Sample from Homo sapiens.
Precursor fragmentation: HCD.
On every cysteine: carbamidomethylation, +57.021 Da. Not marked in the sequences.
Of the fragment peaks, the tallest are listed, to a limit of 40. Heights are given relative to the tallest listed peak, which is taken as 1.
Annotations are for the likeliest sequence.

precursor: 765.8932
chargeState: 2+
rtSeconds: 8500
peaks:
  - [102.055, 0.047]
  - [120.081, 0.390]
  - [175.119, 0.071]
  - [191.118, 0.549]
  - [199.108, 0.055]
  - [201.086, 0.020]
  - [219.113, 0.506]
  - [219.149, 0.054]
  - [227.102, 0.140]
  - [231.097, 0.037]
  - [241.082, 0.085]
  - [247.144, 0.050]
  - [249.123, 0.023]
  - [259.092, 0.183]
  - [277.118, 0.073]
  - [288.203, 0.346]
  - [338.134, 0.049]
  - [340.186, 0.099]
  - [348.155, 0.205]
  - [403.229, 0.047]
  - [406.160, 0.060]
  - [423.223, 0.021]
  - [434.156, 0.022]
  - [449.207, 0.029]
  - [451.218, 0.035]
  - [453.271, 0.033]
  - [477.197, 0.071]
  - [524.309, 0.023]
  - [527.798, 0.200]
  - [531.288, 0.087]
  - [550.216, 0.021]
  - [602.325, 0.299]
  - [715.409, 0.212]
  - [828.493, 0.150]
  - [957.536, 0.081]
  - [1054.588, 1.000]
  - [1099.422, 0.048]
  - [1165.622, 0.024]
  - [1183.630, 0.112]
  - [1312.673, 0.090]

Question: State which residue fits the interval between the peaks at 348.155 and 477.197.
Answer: Subtraction gives 129.042, which matches the residue mass of glutamate (E) (129.043).

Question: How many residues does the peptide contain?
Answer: Length: 13 residues.

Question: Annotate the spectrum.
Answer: 175.119 y1+ +R, 288.203 y2+ +I, 403.229 y3+ +D, 531.288 y4+ +Q, 602.325 y5+ +A, 715.409 y6+ +L, 828.493 y7+ +L, 957.536 y8+ +E, 1054.588 y9+ +P, 527.798 y9++, 1183.630 y10+ +E, 1312.673 y11+ +E, 219.113 b2+ +AF, 348.155 b3+ +E, 477.197 b4+ +E, 1165.622 y10-H2O+, 191.118 a2+, 199.108 int(EP-CO), 227.102 int(EP), 231.097 int(EE-CO), 241.082 int(EE-H2O), 249.123 int(FE-CO), 259.092 int(EE), 277.118 int(FE), 340.186 int(PEL), 406.160 int(FEE), 453.271 int(PELL), 524.309 int(PELLA), 102.055 imm(E), 120.081 imm(F)

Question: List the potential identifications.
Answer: AFEEPELLAQDIR, 99%

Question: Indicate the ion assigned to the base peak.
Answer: The ion at m/z 1054.588 is y9+, corresponding to the last 9 residues (PELLAQDIR), charge 1+.

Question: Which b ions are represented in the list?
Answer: b2, b3 and b4.

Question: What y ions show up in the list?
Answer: y1, y2, y3, y4, y5, y6, y7, y8, y9, y10 and y11.

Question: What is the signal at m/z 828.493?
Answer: The signal at m/z 828.493 is annotated y7+: the last 7 residues (LLAQDIR), charge 1+.